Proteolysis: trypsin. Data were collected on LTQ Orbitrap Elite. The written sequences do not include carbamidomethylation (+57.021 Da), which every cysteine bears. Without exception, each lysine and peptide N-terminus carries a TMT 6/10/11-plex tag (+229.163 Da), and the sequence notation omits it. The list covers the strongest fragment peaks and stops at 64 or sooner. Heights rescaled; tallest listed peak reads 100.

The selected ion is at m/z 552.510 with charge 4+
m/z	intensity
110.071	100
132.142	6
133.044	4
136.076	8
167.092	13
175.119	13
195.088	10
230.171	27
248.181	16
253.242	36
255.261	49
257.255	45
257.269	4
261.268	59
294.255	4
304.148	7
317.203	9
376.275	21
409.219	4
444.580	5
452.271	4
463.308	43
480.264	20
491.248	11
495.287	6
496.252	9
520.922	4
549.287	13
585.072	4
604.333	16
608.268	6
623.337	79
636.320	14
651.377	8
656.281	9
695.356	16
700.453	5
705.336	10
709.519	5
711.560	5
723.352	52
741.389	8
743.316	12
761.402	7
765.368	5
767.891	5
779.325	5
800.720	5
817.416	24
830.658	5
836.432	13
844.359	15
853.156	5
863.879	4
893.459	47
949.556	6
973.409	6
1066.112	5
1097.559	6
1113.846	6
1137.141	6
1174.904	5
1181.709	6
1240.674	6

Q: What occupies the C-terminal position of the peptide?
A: R = arginine.

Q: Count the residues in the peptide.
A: Residues: 16.

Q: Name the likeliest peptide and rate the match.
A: CTIHLQDHETSCSAYR (0.99)

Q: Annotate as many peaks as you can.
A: 110.071 (imm H), 133.044 (imm C(cam)), 136.076 (imm Y), 175.119 (y1+), 230.171 (whole tag), 409.219 (y3+), 491.248 (b2+), 496.252 (y4+), 549.287 (b7++), 604.333 (b3+), 656.281 (y5+), 741.389 (b4+), 743.316 (y6+), 844.359 (y7+), 973.409 (y8+), 1097.559 (b7+)

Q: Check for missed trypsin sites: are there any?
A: Missed cleavages: none.

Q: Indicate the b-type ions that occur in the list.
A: b2, b3, b4 and b7.